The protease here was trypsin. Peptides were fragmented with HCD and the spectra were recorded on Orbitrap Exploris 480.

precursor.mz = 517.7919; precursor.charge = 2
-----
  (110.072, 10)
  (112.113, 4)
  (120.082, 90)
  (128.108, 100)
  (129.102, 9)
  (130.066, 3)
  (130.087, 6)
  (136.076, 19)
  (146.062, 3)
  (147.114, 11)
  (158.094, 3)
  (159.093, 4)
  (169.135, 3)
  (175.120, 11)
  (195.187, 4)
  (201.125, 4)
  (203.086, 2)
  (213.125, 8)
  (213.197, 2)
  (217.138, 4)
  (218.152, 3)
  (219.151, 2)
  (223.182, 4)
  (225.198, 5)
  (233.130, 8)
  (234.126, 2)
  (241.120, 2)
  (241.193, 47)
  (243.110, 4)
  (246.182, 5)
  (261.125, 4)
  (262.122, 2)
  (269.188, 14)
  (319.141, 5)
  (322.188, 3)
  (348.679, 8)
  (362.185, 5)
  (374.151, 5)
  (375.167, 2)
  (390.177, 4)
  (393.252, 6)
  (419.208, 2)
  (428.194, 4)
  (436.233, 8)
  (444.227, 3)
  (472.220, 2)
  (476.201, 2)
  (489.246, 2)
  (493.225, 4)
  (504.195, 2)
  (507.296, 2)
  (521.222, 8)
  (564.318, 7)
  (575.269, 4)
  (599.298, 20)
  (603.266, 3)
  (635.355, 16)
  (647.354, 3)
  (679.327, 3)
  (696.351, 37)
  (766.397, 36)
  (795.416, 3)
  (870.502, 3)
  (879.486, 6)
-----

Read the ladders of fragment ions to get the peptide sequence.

Precursor at m/z 517.7919 and 2+, hence neutral mass 1033.569 Da.

The y-ion series, read from the C-terminus, with a start of 19.018 (water plus a proton):
y1 147.114: +128.096 = K
y2 246.182: +99.068 = V
y3 393.252: +147.070 = F
y4 507.296: +114.044 = N
y5 564.318: +57.022 = G
y6 635.355: +71.037 = A
y7 766.397: +131.042 = M
y8 879.486: +113.089 = L/I
Step from the final y ion to the whole peptide (MH+): 155.09 = L/I with the terminal +42.01

With a calculated mass of 1033.563 Da, (ac)-LIMAGNFVK is the matched peptide. The mass differences alone cannot distinguish L from I.

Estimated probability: 85%
Assigned peaks: 128.108 a1+; 120.082 imm(F); 241.193 a2+; 766.397 y7+; 635.355 y6+; 269.188 b2+; 147.114 y1+; 129.102 y1-H2O+; 564.318 y5+; 879.486 y8+; 393.252 y3+; 130.087 y1-NH3+; 319.141 int(GNF); 374.151 int(MAGN); 246.182 y2+; 243.110 int(AGN); 390.177 int(AGNF); 262.122 int(NF); 507.296 y4+; 234.126 int(NF-CO); 203.086 int(MA)